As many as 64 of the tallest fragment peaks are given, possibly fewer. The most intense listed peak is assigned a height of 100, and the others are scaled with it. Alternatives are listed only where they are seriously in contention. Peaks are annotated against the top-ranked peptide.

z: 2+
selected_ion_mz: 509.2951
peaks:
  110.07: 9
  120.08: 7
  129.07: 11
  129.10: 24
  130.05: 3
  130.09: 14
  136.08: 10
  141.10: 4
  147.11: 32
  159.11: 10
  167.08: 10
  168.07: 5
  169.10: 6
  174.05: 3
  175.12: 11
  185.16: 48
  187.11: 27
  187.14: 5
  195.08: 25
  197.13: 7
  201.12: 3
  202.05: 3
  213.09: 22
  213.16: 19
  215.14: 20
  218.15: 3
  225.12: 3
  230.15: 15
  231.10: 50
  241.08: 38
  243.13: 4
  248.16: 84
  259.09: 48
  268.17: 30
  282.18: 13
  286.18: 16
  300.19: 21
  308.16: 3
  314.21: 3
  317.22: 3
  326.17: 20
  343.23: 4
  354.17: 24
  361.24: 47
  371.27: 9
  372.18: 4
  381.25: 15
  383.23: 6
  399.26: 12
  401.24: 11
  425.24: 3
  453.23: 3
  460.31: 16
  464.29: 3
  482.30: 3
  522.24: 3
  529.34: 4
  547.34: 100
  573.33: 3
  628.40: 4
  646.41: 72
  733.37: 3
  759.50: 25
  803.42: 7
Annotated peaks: 147.11: y(1) +K, 248.16: y(2) +T, 361.24: y(3) +I, 460.31: y(4) +V, 547.34: y(5) +S, 646.41: y(6) +V, 759.50: y(7) +I, 259.09: b(2) +EE, 372.18: b(3) +I, 129.10: y(1)-H2O, 130.09: y(1)-NH3, 230.15: y(2)-H2O, 343.23: y(3)-H2O, 529.34: y(5)-H2O, 628.40: y(6)-H2O, 241.08: b(2)-H2O, 354.17: b(3)-H2O, 453.23: b(4)-H2O, 231.10: a(2), 159.11: internal-VS-CO, 169.10: internal-VS-H2O, 185.16: internal-IV-CO, 187.11: internal-VS, 187.14: internal-IT-CO, 197.13: internal-IT-H2O, 213.16: internal-IV, 215.14: internal-IT, 225.12: internal-EI-H2O, 243.13: internal-EI, 268.17: internal-VSV-H2O, 282.18: internal-IVS-H2O, 286.18: internal-VSV, 300.19: internal-IVS, 314.21: internal-VIT, 399.26: internal-IVSV, 401.24: internal-SVIT
Sequences that fit:
#1 EEIVSVITK	0.99
Mods: none | Formula: C45H80N10O16 | Cleavages seen: 7 of 8 | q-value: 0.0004 | Observed mass: 1016.576 Da | Order not shown by the fragments: none

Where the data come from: Organisms in this study: Spodoptera frugiperda and Trichoplusia ni. Digestion of the proteins employed trypsin. Peaks come from MaxQuant's processed lists, in which most multiply charged fragments are given as 1+.